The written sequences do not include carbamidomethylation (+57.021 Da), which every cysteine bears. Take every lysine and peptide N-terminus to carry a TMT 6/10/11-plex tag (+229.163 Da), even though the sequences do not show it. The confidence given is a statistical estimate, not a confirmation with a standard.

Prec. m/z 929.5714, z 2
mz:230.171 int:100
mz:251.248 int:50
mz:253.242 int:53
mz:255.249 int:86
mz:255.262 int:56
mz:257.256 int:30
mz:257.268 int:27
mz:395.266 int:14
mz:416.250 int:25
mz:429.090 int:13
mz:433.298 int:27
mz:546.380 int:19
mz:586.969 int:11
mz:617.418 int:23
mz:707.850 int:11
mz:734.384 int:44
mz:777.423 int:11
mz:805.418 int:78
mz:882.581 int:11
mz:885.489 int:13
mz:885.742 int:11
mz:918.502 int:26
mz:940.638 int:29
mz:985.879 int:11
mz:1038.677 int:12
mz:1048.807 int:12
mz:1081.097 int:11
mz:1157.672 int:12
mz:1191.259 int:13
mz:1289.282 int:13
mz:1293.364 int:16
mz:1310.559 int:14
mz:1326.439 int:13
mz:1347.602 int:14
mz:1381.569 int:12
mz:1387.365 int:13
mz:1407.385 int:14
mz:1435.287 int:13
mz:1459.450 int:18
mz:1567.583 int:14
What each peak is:
230.171 intact tag
395.266 int. AIPL
416.250 b1
433.298 y2
546.380 y3
617.418 y4
734.384 b4
777.423 a5
805.418 b5
918.502 b6
940.638 y7
Shortlist:
1) WFGNAIPLLALGK: very strong, 99%
Modifications: only the fixed ones; Elemental formula: C85[13C]8H146N18[15N]2O19; Intensity explained: 40%; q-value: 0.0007; Measured neutral mass: 1857.128 Da

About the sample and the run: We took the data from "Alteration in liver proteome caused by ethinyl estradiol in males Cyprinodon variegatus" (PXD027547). The sample material stems from Cyprinodon variegatus. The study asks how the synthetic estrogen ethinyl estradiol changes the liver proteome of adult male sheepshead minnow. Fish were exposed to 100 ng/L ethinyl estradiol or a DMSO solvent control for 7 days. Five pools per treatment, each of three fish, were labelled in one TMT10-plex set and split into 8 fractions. Experimental condition: run type: fraction series; material: liver; sex: male; TMT mix: 5 ethinyl estradiol 100 ng/L pools and 5 solvent control (DMSO) pools; time: 7 days exposure. Enzyme: trypsin. Data acquired on LTQ Orbitrap Elite.